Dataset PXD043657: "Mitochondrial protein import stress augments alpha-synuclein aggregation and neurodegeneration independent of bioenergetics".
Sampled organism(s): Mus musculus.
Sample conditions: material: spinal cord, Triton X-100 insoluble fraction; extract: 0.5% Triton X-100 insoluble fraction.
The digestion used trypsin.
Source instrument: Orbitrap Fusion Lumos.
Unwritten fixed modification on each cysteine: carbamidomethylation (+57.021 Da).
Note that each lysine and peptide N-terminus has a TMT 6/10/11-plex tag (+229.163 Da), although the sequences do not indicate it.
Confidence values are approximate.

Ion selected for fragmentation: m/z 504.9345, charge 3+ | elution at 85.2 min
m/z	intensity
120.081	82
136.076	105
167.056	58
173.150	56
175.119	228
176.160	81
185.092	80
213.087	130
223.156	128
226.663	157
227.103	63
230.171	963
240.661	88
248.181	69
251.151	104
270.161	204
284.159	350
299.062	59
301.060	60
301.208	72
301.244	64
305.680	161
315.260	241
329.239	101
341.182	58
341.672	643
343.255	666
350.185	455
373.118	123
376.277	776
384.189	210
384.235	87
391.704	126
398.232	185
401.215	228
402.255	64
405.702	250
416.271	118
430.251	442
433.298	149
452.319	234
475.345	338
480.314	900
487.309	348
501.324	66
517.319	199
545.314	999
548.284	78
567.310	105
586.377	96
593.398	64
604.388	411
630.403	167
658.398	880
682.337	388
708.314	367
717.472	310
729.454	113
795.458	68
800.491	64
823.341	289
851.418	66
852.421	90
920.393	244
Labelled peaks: 175.119 [y1 +R] | 401.215 [y3 +PE] | 548.284 [y4 +F] | 708.314 [y5 +C] | 823.341 [y6 +D] | 920.393 [y7 +P] | 343.255 [b1 +I] | 480.314 [b2 +H] | 240.661 [b2^2] | 593.398 [b3 +I] | 384.189 [y3-NH3] | 315.260 [a1] | 452.319 [a2] | 373.118 [internal-PDC] | 120.081 [imm(F)] | 230.171 [whole tag]
Possible sequences:
1. IHIPDCFPER [almost certain, 99%]
Modified residues: only the fixed ones; Chemical formula: C65[13C]4H106N17[15N]O18S; Theoretical neutral mass: 1511.7758 Da; Precursor error: +3.9 ppm; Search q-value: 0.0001; Source protein: BTB/POZ domain-containing protein KCTD8 (Kctd8, Q50H33); Location: 453-462; Taxon: Mus musculus; Stretches of unproven order: P8-E9